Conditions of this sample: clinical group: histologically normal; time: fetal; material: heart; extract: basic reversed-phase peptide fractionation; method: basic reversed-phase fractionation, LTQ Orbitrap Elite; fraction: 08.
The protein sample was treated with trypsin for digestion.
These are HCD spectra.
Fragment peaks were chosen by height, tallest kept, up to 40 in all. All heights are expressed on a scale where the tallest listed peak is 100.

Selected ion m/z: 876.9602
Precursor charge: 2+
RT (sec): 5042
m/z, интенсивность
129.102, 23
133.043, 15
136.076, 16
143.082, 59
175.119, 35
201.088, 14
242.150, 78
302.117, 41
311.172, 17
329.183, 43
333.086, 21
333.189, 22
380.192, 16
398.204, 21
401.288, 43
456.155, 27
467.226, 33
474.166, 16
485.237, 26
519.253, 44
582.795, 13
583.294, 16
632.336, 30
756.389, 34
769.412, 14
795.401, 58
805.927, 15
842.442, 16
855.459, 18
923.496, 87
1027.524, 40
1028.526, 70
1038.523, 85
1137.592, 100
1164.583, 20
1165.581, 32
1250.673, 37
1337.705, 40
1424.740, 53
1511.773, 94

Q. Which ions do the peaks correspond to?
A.
y1 +R 175.119
y3 +SA 333.189
y5 +GE 519.253
y6 +I 632.336
y7 +Y 795.401
y8 +K 923.496
y9 +D 1038.523
y10 +V 1137.592
y11 +I 1250.673
y12 +S 1337.705
y13 +S 1424.740
y14 +S 1511.773
y14++ 756.389
y15++ +V 805.927
b1 +(+43.01)-V 143.082
b2 +V 242.150
b3 +S 329.183
b3-H2O 311.172
b4-H2O 398.204
b5-H2O 485.237
imm(Y) 136.076

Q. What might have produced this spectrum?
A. (+43.01)-VVSSSIVDKYIGESAR
Certainty: high, 99%